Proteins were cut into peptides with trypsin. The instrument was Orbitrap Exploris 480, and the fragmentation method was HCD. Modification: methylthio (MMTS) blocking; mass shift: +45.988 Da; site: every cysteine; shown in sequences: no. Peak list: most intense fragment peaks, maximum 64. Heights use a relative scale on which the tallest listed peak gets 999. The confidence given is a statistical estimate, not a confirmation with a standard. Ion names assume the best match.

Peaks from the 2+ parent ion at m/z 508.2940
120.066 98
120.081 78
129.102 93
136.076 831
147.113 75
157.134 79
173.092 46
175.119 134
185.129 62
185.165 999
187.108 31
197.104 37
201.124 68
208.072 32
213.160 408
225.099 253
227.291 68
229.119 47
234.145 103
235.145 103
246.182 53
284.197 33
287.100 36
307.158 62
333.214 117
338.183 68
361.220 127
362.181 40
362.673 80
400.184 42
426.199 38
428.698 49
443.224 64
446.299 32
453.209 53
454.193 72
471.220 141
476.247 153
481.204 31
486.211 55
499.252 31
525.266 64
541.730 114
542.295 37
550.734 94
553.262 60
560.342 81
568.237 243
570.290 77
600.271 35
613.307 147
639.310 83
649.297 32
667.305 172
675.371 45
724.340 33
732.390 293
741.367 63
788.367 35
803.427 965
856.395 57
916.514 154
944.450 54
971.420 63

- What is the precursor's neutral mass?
  1014.573 Da, the result of (m/z minus 1.00728) times 2.

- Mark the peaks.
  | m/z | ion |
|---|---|
| 147.113 | y1 +K |
| 234.145 | y2 +S |
| 333.214 | y3 +V |
| 446.299 | y4 +L |
| 560.342 | y5 +N |
| 675.371 | y6 +D |
| 732.390 | y7 +G |
| 803.427 | y8 +A |
| 916.514 | y9 +L |
| 213.160 | b2 +VL |
| 284.197 | b3 +A |
| 570.290 | b6 +GDN |
| 129.102 | y1-H2O |
| 553.262 | b6-NH3 |
| 185.165 | a2 |
| 542.295 | a6 |
| 157.134 | int. LA-CO |
| 185.129 | int. LA |
| 187.108 | int. VS |
| 287.100 | int. GDN |
| 400.184 | int. GDNL |

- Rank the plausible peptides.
  - VLAGDNLVSK [secure, 99%]

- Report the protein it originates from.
  Autophagy-related protein 3 (ATG3, Q0WWQ1), residues 39 to 48 (other genes whose proteins hold it: 1).

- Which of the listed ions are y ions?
  y1, y2, y3, y4, y5, y6, y7, y8 and y9.

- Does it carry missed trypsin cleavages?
  No.

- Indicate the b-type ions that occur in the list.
  b2, b3 and b6.